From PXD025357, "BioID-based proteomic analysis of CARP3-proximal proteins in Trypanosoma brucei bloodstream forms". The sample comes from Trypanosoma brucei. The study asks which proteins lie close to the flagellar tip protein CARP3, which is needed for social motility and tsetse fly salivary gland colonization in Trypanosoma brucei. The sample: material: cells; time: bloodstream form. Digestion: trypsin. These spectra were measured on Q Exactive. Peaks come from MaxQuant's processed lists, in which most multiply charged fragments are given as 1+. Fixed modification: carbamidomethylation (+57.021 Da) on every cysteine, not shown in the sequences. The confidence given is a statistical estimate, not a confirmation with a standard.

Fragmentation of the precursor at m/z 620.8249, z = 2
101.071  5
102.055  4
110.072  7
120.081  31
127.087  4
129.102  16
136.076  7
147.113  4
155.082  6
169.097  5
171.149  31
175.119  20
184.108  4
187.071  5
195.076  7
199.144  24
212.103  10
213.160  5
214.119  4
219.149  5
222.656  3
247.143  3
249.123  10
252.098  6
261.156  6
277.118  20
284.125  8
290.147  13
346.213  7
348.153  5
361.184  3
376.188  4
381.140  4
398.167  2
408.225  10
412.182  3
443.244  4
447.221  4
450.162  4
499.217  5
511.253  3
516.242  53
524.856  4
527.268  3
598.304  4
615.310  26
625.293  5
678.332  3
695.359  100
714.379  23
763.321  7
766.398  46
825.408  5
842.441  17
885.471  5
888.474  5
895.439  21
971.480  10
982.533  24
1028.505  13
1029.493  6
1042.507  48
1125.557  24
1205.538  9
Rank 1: VVFEAPASHQR (99%)
Mods: none
Molecular formula: C55H85N17O16
Mass error: -0.6 ppm
Backbone bonds with an ion: 7 of 10
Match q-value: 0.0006
From protein: Uncharacterized protein (Tb11.02.4300, Q385C5)
Species: Trypanosoma brucei
Fragment ions: 175.119: y1+ +R | 527.268: y4+ +SHQ | 598.304: y5+ +A | 695.359: y6+ +P | 766.398: y7+ +A | 895.439: y8+ +E | 1042.507: y9+ +F | 199.144: b2+ +VV | 346.213: b3+ +F | 714.379: b7+ | 678.332: y6-NH3+ | 171.149: a2+ | 169.097: int AP | 219.149: int VF-CO | 247.143: int VF | 249.123: int FE-CO | 277.118: int FE | 348.153: int FEA | 376.188: int VFE | 447.221: int VFEA | 101.071: imm. Q | 102.055: imm. E | 110.072: imm. H | 120.081: imm. F